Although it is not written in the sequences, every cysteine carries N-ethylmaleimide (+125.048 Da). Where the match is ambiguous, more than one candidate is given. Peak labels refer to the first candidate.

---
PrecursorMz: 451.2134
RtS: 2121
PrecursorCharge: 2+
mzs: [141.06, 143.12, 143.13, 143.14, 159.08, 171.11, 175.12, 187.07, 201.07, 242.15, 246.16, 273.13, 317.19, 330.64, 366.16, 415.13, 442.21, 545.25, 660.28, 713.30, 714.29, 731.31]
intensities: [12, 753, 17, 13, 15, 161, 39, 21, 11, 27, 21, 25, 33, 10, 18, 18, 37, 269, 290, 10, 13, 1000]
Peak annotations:
ion	m/z
y1 +R	175.12
y2 +A	246.16
y3 +A	317.19
y4 +C	545.25
y4^2	273.13
y5 +D	660.28
y5^2	330.64
y6 +A	731.31
y6^2	366.16
b2 +GI	171.11
b3 +A	242.15
y6-H2O	713.30
y6-NH3	714.29
a2	143.12
p-H2O^2	442.21
internal AD-CO	159.08
internal AD	187.07
internal ADC	415.13
Sequence: GIADCAAR
Estimated confidence: almost certain, 99%
Could also be: none
Modified residues: only the fixed ones; Precursor mass error: -0.1 ppm; Share of listed intensity explained: 98%; Bond coverage: 6 of 7; Neutral mass: 900.412 Da; Residues whose order the peaks leave open: G1-I2

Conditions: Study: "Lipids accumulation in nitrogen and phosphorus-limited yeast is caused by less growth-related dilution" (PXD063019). Species listed for the study: Yarrowia lipolytica and Rhodotorula toruloides. Sample details: strain: IFO0880; material: cells; method: label-free data-dependent acquisition, Orbitrap Fusion Lumos. Proteolysis was carried out with trypsin. The fragments were produced by HCD.